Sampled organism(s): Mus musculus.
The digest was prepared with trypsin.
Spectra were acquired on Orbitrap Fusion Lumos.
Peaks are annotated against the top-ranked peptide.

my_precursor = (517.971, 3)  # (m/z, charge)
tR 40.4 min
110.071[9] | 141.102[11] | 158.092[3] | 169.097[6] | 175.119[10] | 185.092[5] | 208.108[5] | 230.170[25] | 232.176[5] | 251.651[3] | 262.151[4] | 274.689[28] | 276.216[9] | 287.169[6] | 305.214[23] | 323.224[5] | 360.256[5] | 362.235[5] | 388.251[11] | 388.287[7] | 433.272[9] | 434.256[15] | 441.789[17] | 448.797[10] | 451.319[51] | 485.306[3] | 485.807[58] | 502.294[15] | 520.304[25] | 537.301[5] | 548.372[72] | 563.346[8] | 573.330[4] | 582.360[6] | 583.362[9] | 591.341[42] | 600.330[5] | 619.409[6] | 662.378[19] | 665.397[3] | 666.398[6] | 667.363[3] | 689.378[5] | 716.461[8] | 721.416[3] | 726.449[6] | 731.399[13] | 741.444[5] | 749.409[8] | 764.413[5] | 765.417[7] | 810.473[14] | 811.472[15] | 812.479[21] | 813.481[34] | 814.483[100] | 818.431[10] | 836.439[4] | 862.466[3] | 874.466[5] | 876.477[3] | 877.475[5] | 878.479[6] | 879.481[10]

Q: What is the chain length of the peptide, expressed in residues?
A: The peptide is 11 residues long.

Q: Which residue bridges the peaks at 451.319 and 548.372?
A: For a gap of 97.053, the match is proline (P), with residue mass 97.053.

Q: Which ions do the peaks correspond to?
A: 451.319 y1 +K[TMTpro] | 548.372 y2 +P | 274.689 y2^2 | 619.409 y3 +A | 716.461 y4 +P | 362.235 b1 +[TMTpro]-G | 433.272 b2 +A | 520.304 b3 +S | 591.341 b4 +A | 662.378 b5 +A | 749.409 b6 +S | 836.439 b7 +S | 502.294 b3-H2O | 573.330 b4-H2O | 731.399 b6-H2O | 818.431 b7-H2O | 563.346 a4 | 721.416 a6 | 305.214 tag ion

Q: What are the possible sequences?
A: [TMTpro]-GASAASSPAPK[TMTpro] - confident